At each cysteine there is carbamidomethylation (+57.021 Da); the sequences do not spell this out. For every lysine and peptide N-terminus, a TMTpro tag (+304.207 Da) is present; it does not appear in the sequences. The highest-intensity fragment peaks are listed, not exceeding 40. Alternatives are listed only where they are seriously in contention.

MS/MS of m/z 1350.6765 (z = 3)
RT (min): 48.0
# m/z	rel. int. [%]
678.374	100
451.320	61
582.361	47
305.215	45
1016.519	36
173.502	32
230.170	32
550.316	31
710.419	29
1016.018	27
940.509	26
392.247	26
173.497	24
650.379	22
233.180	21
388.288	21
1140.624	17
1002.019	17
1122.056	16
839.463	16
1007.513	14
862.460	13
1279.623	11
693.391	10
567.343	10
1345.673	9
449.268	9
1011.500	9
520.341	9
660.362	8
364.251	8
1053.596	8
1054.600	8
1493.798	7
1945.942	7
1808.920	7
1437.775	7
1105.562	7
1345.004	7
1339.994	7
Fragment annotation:
m/z 305.215: cleaved tag
m/z 364.251: a1
m/z 392.247: b1
m/z 449.268: b2
m/z 451.320: y1
m/z 520.341: internal-SK
m/z 550.316: b3
m/z 582.361: y2
m/z 650.379: a4
m/z 660.362: b4-H2O
m/z 678.374: b4
m/z 693.391: y3-NH3
m/z 710.419: y3
m/z 839.463: y4
m/z 862.460: b6
m/z 940.509: y5
m/z 1007.513: b14-NH3++
m/z 1016.018: b14++
m/z 1016.519: b14++ isotope
m/z 1053.596: y6
m/z 1054.600: y6 isotope
m/z 1122.056: b16++
m/z 1140.624: y7
m/z 1345.004: p-NH3+++
m/z 1493.798: y11
Top candidate: SGTQPSSCSSEVSKPDGAGEGPAQSLTEQMK - firm, 99%
Mods: only the fixed ones | Formula: C149[13C]21H280N40[15N]6O62S2 | Theoretical neutral mass: 4049.0139 Da | Precursor neutral mass: 4049.008 Da | Order not shown by the fragments: P5-S6, S7-K14, P15-D16, G17-E20, G21-Q24

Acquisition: Organism(s): Rattus norvegicus. Recorded for this sample: material: whole brain. Proteolytic enzyme: trypsin. Note that the data were acquired on Orbitrap Fusion with HCD fragmentation.